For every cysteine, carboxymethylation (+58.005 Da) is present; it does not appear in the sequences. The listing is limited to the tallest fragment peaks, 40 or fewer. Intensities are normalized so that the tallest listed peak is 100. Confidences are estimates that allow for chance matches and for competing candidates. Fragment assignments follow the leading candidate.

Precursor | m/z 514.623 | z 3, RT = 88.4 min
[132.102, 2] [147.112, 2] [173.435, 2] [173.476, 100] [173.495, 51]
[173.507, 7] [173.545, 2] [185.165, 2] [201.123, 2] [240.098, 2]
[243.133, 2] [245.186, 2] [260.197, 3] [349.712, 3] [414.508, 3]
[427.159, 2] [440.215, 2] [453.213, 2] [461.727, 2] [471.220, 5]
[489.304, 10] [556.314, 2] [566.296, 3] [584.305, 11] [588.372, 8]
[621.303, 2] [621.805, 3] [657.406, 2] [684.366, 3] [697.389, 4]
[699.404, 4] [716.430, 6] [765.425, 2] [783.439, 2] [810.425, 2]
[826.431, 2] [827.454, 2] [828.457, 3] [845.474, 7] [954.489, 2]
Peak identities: y1 +K 147.112, y2 +L 260.197, y4 +TQ 489.304, y5 +V 588.372, y6 +Q 716.430, y7 +E 845.474, b5 471.220, b6 +L 584.305, b7 +L 697.389, b8 +E 826.431, b9 +Q 954.489, y6-NH3 699.404, y6-H2O²⁺ 349.712, b5-H2O 453.213, b6-H2O 566.296
Best candidate: SPSAQLLEQVTQLK
Chance of being right: 99%
Mods: none
Matched intensity: 26%
Backbone bonds with an ion: 8 of 13
Observed mass: 1540.847 Da

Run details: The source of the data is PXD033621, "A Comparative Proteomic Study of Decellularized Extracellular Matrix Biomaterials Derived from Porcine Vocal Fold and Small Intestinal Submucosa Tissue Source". Sample: Sus scrofa. Recorded for this sample: material: vocal fold; treatment: decellularized. Protease: trypsin. Acquisition instrument: Orbitrap Fusion.